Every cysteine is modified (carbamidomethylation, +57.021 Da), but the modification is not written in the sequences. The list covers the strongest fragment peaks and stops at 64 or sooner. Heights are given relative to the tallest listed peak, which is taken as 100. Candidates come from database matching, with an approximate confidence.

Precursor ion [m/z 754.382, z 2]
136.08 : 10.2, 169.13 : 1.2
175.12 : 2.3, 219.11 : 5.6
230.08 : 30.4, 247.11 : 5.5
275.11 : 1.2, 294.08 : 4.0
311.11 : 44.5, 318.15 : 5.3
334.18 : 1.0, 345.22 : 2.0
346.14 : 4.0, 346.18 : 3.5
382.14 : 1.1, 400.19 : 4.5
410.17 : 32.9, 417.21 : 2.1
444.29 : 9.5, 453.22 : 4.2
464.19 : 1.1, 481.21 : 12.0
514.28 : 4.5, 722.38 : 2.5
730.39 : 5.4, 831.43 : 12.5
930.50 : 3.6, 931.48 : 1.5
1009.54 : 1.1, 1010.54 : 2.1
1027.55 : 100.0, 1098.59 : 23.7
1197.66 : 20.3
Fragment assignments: {"175.12": "y1+", "345.22": "y3+", "444.29": "y4+", "730.39": "y7+", "831.43": "y8+", "930.50": "y9+", "1027.55": "y10+", "514.28": "y10++", "1098.59": "y11+", "1197.66": "y12+", "311.11": "b2+", "410.17": "b3+", "481.21": "b4+", "1009.54": "y10-H2O+", "247.11": "b2-CH4SO+", "346.18": "b3-CH4SO+", "417.21": "b4-CH4SO+", "453.22": "a4+", "318.15": "internal M(+15.99)VA", "136.08": "imm. Y"}
Sequences that fit:
#1 YM(+15.99)VAPVTGNDVGIR (99%)
Elemental formula: C65H106N18O21S | Theoretical neutral mass: 1506.7501 Da | Matched intensity: 84% | Backbone bonds with an ion: 9 of 13 | Protein match: Syntenin-1 (SDCBP, O00560) | Position in protein: 91-104 | Taxon: Homo sapiens | Order not fixed by the main ion series: Y1-M2, G8-D10, G12-I13

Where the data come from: Sampled organism(s): Homo sapiens. MS/MS fragmentation: HCD.